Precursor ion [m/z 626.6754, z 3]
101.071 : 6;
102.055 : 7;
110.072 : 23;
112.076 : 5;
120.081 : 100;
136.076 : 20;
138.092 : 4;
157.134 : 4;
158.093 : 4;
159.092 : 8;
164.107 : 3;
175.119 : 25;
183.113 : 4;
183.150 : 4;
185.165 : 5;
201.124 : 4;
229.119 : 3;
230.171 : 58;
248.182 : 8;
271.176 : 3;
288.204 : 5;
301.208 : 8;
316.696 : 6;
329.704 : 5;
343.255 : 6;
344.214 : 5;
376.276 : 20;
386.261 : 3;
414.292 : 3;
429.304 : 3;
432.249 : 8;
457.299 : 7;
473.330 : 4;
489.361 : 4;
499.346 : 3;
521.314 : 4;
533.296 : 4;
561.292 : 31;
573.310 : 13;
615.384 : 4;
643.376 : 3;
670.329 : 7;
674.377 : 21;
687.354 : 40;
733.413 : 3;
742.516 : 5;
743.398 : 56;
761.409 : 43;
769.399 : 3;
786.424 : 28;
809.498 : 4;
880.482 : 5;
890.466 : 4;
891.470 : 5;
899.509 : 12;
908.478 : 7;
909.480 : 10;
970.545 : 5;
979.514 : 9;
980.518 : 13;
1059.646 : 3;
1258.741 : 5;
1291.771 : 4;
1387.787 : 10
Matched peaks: 175.119: y1; 288.204: y2; 573.310: y5; 687.354: y6; 786.424: y7; 899.509: y8; 970.545: y9; 301.208: b1; 432.249: b2; 561.292: b3; 674.377: b4; 761.409: b5; 908.478: b6; 979.514: b7; 158.093: y1-NH3; 271.176: y2-NH3; 670.329: y6-NH3; 769.399: y7-NH3; 743.398: b5-H2O; 890.466: b6-H2O; 533.296: a3; 733.413: a5; 880.482: a6; 183.113: internal LS-H2O; 201.124: internal LS; 102.055: imm(E); 120.081: imm(F); 230.171: intact tag
Ranking: {"[+229.1629]-AMELSFALVNGNNIR": "high, 99%"}
Elemental formula: C79[13C]4H137N22[15N]O24S
Monoisotopic mass: 1877.0032 Da
Precursor mass error: +0.6 ppm
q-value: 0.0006
Taxon: Homo sapiens
Neutral mass: 1877.004 Da

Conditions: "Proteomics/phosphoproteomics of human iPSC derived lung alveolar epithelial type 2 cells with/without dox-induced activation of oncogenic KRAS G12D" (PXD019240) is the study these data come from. Species of origin: Homo sapiens. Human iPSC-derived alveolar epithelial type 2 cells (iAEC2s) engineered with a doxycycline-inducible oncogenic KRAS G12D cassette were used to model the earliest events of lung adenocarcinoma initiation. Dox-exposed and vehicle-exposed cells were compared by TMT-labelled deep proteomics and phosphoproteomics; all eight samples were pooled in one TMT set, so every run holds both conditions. Conditions of this sample: strain: iPSC line with NKX2-1 GFP and SFTPC tdTomato reporters; material: iPSC-derived alveolar epithelial type 2 cells; genotype: doxycycline-inducible KRAS G12D in AAVS1; extract: whole proteome; tmt mix: doxycycline vs vehicle. Proteolytic enzyme: trypsin. Run on Q Exactive HF-X. Multiply charged fragments may be listed at their singly charged m/z, since the data were charge-deconvoluted.